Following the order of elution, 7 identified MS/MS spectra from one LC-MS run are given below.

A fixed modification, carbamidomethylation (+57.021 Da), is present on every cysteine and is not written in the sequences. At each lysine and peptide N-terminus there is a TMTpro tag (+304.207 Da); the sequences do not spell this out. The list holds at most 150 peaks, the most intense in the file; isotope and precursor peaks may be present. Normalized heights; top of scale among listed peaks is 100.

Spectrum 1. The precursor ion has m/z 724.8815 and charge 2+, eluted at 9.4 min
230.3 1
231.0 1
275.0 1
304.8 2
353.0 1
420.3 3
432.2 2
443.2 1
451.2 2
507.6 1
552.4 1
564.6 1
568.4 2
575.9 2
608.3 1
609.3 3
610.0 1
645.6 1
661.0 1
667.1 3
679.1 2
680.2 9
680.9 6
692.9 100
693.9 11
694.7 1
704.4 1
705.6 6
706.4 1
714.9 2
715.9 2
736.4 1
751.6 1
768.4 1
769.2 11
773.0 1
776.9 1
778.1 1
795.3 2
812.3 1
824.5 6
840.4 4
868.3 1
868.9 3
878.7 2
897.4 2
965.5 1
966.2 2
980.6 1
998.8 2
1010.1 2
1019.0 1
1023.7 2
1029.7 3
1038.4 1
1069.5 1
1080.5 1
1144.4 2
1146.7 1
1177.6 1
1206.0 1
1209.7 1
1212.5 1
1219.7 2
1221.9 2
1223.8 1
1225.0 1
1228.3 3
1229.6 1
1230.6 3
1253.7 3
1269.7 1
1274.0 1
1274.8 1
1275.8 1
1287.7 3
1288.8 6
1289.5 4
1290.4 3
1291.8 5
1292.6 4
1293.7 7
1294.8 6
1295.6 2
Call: DSM[Oxidation]DAGTK - 90%
Molecular formula: C47[13C]14H103N11[15N]4O22S
Precursor mass error: +0.7 ppm
Neutral mass: 1447.748 Da
Residues whose order the peaks leave open: S2-D4, G6-K8
Fragment ions:
ion	m/z
y3	609.3
y4	680.2
y7	1029.7
b1	420.3
b4	769.2
b5	840.4
precursor-H2O^2	715.9

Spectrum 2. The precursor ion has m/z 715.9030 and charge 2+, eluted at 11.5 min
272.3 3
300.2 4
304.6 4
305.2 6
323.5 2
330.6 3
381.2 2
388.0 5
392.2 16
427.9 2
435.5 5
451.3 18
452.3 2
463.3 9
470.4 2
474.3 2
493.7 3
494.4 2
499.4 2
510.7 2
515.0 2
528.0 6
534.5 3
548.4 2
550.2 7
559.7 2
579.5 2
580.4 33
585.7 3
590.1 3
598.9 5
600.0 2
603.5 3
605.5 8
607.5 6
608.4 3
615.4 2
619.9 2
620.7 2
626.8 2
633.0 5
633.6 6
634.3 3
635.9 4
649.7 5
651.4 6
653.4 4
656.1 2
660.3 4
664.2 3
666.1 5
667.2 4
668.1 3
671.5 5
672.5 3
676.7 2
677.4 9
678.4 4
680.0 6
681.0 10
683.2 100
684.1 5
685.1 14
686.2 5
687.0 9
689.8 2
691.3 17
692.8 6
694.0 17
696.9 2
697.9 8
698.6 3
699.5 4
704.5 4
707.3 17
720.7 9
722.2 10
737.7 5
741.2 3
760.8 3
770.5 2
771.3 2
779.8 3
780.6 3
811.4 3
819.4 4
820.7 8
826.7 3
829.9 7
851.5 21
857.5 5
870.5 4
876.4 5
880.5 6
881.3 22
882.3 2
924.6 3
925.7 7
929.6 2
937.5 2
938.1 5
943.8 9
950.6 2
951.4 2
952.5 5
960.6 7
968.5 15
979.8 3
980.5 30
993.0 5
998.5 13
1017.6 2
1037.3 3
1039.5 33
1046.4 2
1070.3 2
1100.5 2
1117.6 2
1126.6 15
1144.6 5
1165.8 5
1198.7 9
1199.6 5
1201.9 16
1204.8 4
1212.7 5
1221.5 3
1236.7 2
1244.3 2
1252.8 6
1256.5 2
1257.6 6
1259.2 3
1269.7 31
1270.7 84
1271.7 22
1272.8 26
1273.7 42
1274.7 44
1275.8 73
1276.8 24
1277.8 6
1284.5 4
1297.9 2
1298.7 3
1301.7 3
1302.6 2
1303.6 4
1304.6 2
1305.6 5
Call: SASTAEEK - 99%
Molecular formula: C48[13C]14H105N11[15N]4O22
Precursor mass error: +0.3 ppm
Neutral mass: 1429.791 Da
Residues whose order the peaks leave open: A5-E6
Fragment ions:
ion	m/z
y1	451.3
y2	580.4
y5	881.3
y6	968.5
y7	1039.5
b1	392.2
b2	463.3
b3	550.2
b4	651.4
b6	851.5
b7	980.5
y3-H2O	691.3
y1 iso1	452.3
y5 iso1	882.3

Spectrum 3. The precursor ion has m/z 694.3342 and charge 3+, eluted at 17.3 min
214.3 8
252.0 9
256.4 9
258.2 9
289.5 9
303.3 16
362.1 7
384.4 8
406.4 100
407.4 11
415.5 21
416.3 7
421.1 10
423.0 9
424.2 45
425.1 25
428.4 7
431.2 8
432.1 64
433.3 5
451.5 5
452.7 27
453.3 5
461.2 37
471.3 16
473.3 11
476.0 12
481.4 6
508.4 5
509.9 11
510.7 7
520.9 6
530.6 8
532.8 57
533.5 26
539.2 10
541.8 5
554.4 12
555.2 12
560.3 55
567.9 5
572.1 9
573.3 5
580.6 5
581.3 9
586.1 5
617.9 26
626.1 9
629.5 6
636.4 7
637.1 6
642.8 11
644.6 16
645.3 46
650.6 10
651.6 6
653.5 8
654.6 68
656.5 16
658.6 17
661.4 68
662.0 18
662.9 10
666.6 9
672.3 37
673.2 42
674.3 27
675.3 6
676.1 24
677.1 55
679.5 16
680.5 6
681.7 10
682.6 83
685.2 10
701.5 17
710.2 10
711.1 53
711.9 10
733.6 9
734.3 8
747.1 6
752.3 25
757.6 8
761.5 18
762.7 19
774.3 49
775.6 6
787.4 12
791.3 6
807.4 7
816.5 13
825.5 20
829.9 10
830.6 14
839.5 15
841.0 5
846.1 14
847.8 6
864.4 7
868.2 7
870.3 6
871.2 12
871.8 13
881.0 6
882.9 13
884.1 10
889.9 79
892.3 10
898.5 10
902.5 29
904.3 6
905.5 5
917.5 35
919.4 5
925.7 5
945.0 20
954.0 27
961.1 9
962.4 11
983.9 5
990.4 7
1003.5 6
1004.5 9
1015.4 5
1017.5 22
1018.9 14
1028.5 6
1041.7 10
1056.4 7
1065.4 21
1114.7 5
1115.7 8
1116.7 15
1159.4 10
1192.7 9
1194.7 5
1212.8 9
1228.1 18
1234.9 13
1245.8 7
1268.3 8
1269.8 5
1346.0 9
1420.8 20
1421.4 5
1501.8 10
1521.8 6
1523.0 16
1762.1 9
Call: TPSQEGCQDLTQEQR - 99%
Molecular formula: C77[13C]7H138N24[15N]2O33S
Precursor mass error: -0.4 ppm
Neutral mass: 2079.981 Da
Residues whose order the peaks leave open: P2-Q4, G6-C7
Fragment ions:
ion	m/z
y2	303.3
y3	432.1
y4	560.3
y5	661.4
y6	774.3
y8	1017.5
y10^2	617.9
y11^2	682.6
b1	406.4
b7^2	532.8
b8	1192.7
b9^2	654.6
b10	1420.8
b10^2	711.1
b11	1521.8
b11^2	761.5
b12^2	825.5
b13^2	889.9
b14^2	954.0
b9-H2O^2	645.3
b12-H2O^2	816.5
b13-H2O^2	881.0
b1 iso1	407.4
y3 iso1	433.3

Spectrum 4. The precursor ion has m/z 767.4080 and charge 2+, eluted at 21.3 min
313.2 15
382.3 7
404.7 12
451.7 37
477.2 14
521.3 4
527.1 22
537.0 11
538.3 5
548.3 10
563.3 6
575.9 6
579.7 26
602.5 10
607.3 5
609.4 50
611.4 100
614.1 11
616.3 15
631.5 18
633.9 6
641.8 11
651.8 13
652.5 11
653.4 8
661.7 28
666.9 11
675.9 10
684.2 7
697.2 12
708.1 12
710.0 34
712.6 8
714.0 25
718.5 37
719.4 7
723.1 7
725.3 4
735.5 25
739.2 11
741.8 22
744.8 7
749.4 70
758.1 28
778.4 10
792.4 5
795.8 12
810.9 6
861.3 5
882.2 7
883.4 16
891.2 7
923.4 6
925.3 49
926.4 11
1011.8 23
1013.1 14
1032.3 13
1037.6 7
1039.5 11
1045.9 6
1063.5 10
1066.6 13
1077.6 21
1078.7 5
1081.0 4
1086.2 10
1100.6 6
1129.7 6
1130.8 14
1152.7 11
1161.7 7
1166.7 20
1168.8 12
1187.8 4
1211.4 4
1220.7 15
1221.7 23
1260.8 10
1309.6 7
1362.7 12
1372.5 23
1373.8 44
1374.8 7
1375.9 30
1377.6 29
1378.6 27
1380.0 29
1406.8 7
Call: ESSMADASK - 90%
Molecular formula: C51[13C]14H110N12[15N]4O23S
Precursor mass error: +0.8 ppm
Neutral mass: 1532.801 Da
Residues whose order the peaks leave open: S3-M4, A5-D6
Fragment ions:
ion	m/z
y1	451.7
y2	538.3
y3	609.4
y8	1100.6
b2	521.3
b4	739.2
b6	925.3
y5-NH3	778.4
b5-H2O	792.4

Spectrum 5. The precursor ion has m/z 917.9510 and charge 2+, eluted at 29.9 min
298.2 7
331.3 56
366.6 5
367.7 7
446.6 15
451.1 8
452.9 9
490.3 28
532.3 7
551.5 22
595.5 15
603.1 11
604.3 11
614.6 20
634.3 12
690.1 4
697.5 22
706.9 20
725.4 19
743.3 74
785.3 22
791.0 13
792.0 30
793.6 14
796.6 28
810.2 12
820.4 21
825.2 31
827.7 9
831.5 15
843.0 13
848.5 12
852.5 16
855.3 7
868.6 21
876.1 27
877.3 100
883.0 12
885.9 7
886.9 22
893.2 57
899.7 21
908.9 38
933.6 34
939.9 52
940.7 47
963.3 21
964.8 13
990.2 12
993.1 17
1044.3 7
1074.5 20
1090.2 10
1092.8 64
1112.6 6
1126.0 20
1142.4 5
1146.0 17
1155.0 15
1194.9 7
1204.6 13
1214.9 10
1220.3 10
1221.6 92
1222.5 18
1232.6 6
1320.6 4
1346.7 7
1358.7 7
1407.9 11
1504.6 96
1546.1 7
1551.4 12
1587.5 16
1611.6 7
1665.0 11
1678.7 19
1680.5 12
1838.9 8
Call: QVMQGEDEPADGVR - 98%
Molecular formula: C69[13C]7H124N20[15N]2O28S
Precursor mass error: +1.2 ppm
Neutral mass: 1833.887 Da
Residues whose order the peaks leave open: Q1-V2, M3-Q4, E6-D7, P9-D11, G12-R14
Fragment ions:
ion	m/z
y3	331.3
y6	614.6
y7	743.3
y10	1044.3
b2	532.3
b5	848.5
b7	1092.8
b8	1221.6
b11	1504.6
y7-H2O	725.4
b5-NH3	831.5
b7-H2O	1074.5
b8-NH3	1204.6
a5	820.4
precursor-H2O^2	908.9
b8 iso1	1222.5

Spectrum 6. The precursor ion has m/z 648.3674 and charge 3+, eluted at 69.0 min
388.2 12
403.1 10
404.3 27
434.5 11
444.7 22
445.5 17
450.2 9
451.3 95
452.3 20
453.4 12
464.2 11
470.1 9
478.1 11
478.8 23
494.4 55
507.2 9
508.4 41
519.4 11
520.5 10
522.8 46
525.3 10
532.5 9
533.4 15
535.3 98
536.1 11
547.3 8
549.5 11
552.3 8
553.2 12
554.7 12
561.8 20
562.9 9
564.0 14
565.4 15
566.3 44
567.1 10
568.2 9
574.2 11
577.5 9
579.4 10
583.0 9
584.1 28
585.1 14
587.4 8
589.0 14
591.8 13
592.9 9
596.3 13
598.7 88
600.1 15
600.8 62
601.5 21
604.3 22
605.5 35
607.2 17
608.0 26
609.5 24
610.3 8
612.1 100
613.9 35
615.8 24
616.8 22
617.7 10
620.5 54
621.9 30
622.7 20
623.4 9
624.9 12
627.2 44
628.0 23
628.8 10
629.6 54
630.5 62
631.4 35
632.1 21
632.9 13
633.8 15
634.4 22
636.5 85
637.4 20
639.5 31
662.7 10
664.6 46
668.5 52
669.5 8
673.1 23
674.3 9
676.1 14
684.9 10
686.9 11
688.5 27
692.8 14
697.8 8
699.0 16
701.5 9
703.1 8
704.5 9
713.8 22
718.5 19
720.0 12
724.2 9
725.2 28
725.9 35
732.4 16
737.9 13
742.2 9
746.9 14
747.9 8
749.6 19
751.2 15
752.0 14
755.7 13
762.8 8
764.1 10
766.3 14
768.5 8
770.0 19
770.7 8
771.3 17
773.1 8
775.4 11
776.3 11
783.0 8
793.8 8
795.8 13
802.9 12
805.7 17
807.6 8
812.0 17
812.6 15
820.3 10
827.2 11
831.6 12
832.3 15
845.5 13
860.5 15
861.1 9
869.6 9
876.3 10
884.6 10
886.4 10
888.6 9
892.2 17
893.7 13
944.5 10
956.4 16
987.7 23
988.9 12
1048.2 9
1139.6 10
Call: GQTLALVGSSGCGK - 99%
Molecular formula: C70[13C]14H145N19[15N]4O26S
Precursor mass error: +0.0 ppm
Neutral mass: 1942.080 Da
Residues whose order the peaks leave open: G1-L4, S10-G11
Fragment ions:
ion	m/z
y1	451.3
y2	508.4
y3	668.5
y7	956.4
y7^2	478.8
y10^2	620.5
b4	704.5
b5	775.4
b6	888.6
b7	987.7
b7^2	494.4
b8^2	522.8
b9^2	566.3
b10-H2O^2	600.8
b11-H2O^2	629.6
y1 iso1	452.3
y3 iso1	669.5
b7 iso1	988.9

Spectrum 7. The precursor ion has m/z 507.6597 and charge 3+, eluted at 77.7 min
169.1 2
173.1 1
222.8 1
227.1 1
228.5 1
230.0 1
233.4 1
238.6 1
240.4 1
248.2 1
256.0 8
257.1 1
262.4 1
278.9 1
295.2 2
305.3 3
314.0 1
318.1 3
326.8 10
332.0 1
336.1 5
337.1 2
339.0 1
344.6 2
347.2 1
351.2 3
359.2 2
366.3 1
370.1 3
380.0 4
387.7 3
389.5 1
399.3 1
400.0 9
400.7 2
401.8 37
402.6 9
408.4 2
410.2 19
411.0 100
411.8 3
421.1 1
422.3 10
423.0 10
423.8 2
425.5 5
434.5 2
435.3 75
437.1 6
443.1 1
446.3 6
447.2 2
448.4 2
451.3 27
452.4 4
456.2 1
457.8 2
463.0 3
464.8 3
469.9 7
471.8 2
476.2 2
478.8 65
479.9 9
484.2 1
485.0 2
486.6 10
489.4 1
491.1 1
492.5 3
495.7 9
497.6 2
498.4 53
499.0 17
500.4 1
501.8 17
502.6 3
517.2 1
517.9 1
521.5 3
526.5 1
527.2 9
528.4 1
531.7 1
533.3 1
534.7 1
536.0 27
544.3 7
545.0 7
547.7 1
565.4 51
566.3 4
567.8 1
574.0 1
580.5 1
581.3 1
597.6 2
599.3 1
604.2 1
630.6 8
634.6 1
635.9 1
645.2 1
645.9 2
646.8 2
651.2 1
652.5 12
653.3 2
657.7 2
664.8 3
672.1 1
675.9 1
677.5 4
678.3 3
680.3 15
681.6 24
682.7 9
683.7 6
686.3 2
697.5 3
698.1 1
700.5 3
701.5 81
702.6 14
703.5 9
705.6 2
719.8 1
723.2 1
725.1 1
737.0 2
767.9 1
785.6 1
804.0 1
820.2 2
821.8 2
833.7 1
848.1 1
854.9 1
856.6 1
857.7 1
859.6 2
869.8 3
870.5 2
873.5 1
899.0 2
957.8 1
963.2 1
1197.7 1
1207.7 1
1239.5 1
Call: LLVAPASGGK - 99%
Molecular formula: C57[13C]14H123N13[15N]4O18
Precursor mass error: -0.7 ppm
Neutral mass: 1519.957 Da
Residues whose order the peaks leave open: L1-L2
Fragment ions:
ion	m/z
y1	451.3
y3	565.4
y4	652.5
y4^2	326.8
y6^2	411.0
y7^2	446.3
y8^2	495.7
b3	630.6
b4	701.5
b5^2	400.0
b6	869.8
b6^2	435.3
b7^2	478.8
b9^2	536.0
y6-H2O^2	401.8
b8-H2O^2	498.4
precursor-H2O^3	501.8
y1 iso1	452.4
y3 iso1	566.3
y4 iso1	653.3
b4 iso1	702.6

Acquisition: Taxon: Mus musculus. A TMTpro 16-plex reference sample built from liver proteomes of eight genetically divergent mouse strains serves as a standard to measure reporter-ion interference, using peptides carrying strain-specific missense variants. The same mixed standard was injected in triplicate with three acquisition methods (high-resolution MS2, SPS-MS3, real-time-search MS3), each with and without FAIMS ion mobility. Conditions of this sample: material: liver; mixed channels: liver from 8 mouse strains (129S1/SvImJ, A/J, C57BL/6J, CAST/EiJ, NOD/ShiLtJ, NZO/HlLtJ, PWK/PhJ, WSB/EiJ). The protein sample was treated with trypsin for digestion. Run on Orbitrap Eclipse, fragmented with CID. Fragment m/z values are accurate only to about 0.5.